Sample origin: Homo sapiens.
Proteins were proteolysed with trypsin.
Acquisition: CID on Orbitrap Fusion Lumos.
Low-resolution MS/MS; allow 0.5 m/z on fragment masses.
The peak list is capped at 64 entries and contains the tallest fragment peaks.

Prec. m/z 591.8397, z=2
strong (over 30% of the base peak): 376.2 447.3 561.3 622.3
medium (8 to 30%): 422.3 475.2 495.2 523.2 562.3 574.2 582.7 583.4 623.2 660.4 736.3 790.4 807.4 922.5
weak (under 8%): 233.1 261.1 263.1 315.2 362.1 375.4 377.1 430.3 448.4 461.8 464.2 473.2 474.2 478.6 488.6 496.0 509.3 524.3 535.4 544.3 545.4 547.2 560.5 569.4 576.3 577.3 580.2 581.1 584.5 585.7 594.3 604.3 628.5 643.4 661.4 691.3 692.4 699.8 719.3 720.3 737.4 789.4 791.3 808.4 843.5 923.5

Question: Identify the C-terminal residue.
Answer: Lysine (K).

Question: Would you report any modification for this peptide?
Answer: Yes, list a TMT 6/10/11-plex tag on K8.

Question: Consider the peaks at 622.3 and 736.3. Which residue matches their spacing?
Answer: A residue mass of 114.0, that of asparagine (N), matches the observed gap of 114.0.

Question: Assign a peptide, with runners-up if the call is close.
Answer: LFDFVNAK(tmt)
Conf.: 0.99

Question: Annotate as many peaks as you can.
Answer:
- 376.2: y1
- 447.3: y2
- 561.3: y3
- 660.4: y4
- 922.5: y6
- 261.1: b2
- 523.2: b4
- 622.3: b5
- 736.3: b6
- 544.3: y3-NH3
- 643.4: y4-NH3
- 604.3: b5-H2O
- 719.3: b6-NH3
- 790.4: b7-NH3
- 233.1: a2
- 594.3: a5
- 807.4: b7 or y5
- 582.7: parent-H2O 2+
- 377.1: y1 13C
- 448.4: y2 13C
- 524.3: b4 13C
- 562.3: y3 13C
- 623.2: b5 13C
- 661.4: y4 13C
- 720.3: b6-NH3 13C
- 737.4: b6 13C
- 791.3: b7-NH3 13C
- 923.5: y6 13C